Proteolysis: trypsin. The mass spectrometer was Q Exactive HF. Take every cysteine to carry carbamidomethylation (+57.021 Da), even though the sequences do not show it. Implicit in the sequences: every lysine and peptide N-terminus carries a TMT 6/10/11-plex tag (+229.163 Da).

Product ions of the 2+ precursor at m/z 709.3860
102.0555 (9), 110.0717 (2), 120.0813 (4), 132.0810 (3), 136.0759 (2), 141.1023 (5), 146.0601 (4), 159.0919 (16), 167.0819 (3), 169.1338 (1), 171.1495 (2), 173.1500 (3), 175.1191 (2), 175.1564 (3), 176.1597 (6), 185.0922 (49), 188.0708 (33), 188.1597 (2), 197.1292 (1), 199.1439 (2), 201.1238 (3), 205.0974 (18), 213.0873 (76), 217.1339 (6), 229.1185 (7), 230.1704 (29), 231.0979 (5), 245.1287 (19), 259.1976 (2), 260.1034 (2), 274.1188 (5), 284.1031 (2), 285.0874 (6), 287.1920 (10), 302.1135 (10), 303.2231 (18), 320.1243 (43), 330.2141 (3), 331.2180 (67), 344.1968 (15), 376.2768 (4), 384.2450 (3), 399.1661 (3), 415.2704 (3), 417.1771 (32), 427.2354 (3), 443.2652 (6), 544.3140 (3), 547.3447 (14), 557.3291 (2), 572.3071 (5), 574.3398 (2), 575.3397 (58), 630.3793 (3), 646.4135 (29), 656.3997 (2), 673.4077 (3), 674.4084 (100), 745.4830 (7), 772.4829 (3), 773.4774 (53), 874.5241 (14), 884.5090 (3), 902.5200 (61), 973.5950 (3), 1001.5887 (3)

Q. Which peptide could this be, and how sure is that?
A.
  TPFVVEVPDW (prob. 99%)

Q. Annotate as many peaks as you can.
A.
102.0555,immonium E
120.0813,immonium F
159.0919,immonium W
169.1338,internal-VP-CO
171.1495,internal-VV-CO
185.0922,internal-PD-CO
197.1292,internal-VP
199.1439,internal-VV
201.1238,internal-VE-CO
205.0974,y1
213.0873,internal-PD
217.1339,internal-PF-CO
229.1185,internal-VE
230.1704,whole tag
245.1287,internal-PF
302.1135,y2-H2O
303.2231,a1
320.1243,y2
331.2180,b1
344.1968,internal-PFV
399.1661,y3-H2O
417.1771,y3
443.2652,internal-PFVV
547.3447,a3
557.3291,b3-H2O
572.3071,internal-PFVVE
575.3397,b3
646.4135,a4
656.3997,b4-H2O
674.4084,b4
745.4830,a5
773.4774,b5
874.5241,a6
884.5090,b6-H2O
902.5200,b6
973.5950,a7
1001.5887,b7